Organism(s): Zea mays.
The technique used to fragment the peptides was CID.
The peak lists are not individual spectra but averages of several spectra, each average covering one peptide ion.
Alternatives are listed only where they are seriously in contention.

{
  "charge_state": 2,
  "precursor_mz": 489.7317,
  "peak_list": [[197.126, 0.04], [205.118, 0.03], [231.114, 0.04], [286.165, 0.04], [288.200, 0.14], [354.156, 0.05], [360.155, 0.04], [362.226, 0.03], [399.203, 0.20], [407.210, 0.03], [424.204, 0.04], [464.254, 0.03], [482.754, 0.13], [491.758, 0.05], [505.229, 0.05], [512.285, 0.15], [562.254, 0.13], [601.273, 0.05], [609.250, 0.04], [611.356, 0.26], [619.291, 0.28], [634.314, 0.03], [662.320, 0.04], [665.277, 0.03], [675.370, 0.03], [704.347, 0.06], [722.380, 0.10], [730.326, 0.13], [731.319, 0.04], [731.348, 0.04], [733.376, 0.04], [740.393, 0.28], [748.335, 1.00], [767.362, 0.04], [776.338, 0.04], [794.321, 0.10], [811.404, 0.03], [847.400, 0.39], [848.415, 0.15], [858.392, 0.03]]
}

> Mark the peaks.
y2+: 288.20
y5+: 619.29
y6+: 748.34
y7+: 847.40
y7++: 424.20
b2+: 231.11
b3+: 360.16
y5-H2O+: 601.27
y6-H2O+: 730.33
y6-NH3+: 731.32
y7+ isotope: 848.42

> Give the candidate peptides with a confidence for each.
1. MVEESDLR (very strong)

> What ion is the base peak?
That's y6+ at m/z 748.335, in other words the last 6 residues (EESDLR), charge 1+.

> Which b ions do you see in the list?
b2 and b3.

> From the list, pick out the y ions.
y2, y5, y6 and y7.

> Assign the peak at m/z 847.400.
m/z 847.400: y7+, the last 7 residues (VEESDLR), charge 1+.